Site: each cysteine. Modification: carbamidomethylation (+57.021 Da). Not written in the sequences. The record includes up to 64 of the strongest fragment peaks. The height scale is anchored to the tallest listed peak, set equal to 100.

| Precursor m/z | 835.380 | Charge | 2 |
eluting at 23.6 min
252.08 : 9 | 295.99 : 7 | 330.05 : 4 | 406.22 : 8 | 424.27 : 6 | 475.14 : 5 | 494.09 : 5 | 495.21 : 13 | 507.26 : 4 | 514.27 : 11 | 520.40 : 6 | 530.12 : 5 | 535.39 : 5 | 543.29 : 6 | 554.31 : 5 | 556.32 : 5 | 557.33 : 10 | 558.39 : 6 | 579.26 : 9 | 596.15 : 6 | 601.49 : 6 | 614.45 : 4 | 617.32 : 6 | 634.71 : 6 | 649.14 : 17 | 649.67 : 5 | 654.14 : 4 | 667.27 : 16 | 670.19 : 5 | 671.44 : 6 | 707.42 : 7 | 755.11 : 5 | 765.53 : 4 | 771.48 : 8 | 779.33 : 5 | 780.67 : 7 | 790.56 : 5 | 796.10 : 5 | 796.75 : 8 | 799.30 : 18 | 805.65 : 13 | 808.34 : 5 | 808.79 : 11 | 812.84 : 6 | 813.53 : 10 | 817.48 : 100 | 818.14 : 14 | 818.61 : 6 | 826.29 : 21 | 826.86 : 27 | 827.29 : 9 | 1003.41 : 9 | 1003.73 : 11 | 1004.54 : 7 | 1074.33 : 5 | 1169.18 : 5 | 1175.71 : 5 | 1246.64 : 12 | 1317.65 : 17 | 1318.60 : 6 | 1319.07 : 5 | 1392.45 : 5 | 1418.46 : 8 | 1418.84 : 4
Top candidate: NHTAATAPQQAGEDMK
Probability correct: 0.99
Lower-ranked matches: none
Formula: C67H108N22O26S
Share of listed intensity explained: 27%
Backbone bonds with an ion: 7 of 15
Organism: Prymnesium parvum
Stretches of unproven order: N1-H2, P8-D14, M15-K16
Fragment annotation: 1003.41 -> y9 | 1246.64 -> y12 | 1317.65 -> y13 | 1418.46 -> y14 | 252.08 -> b2 | 424.27 -> b4 | 495.21 -> b5 | 596.15 -> b6 | 667.27 -> b7 | 1392.45 -> b14 | 406.22 -> b4-H2O | 649.14 -> b7-H2O | 579.26 -> y5 or b6-NH3 | 826.29 -> precursor-H2O²⁺ | 1318.60 -> y13 M+1

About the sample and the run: Taxon: Prymnesium parvum. Sample details: strain: 12B1; material: lyophilized cell pellet; extract: tryptic peptides (urea/SDS lysate). Enzyme used for proteolysis: trypsin. MS2 spectra: CID, acquired on Orbitrap Fusion. MS2 resolution: low (0.5 m/z tolerance).